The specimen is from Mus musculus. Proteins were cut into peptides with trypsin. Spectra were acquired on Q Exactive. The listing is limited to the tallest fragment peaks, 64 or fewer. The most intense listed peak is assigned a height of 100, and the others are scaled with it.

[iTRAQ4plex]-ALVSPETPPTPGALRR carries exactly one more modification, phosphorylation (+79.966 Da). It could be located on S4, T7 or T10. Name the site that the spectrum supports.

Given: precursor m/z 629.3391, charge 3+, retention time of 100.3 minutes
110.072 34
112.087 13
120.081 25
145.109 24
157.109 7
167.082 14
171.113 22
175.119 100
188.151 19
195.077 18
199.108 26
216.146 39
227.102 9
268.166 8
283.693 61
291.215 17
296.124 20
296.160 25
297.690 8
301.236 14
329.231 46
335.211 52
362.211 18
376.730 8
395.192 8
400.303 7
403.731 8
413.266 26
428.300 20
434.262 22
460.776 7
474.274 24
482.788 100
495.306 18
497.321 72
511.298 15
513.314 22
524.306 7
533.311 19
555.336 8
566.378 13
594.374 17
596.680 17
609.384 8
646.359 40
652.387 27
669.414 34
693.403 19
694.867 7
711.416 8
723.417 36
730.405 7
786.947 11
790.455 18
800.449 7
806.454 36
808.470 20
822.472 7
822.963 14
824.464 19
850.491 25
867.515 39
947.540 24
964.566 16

There is a fit between y10++ at 533.311 and y12++ at 646.359 and S4, and none between y10++ at 533.311 and y12++ at 646.359 and T7. Putting the modification on S4 matches y9++ at 482.788, y12++ at 646.359 and y8 at 867.515; putting it on T10 does not. S4 is the modified position, so the peptide reads [iTRAQ4plex]-ALVS[Phospho]PETPPTPGALRR.

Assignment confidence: confident, 99%
Annotation:
mz,ion
112.087,immonium R-NH3
145.109,cleaved tag
157.109,y1-H2O
171.113,internal-TP-CO
175.119,y1
188.151,a1
199.108,internal-TP
216.146,b1
227.102,internal-PE
296.160,internal-TPP
301.236,a2
329.231,b2
335.211,y6++
376.730,y7-H2O++
400.303,a3
428.300,b3
434.262,y8++
474.274,y9-NH3++
482.788,y9++
495.306,internal-PGALR
497.321,b4-H3PO4
524.306,y10-H2O++
533.311,y10++
555.336,y5-NH3
594.374,b5-H3PO4
596.680,parent-H3PO4+++
646.359,y12++
652.387,y6-NH3
669.414,y6
723.417,b6-H3PO4
730.405,y14-H3PO4++
786.947,y15-H3PO4++
824.464,b7-H3PO4
850.491,y8-NH3
867.515,y8
947.540,y9-NH3
964.566,y9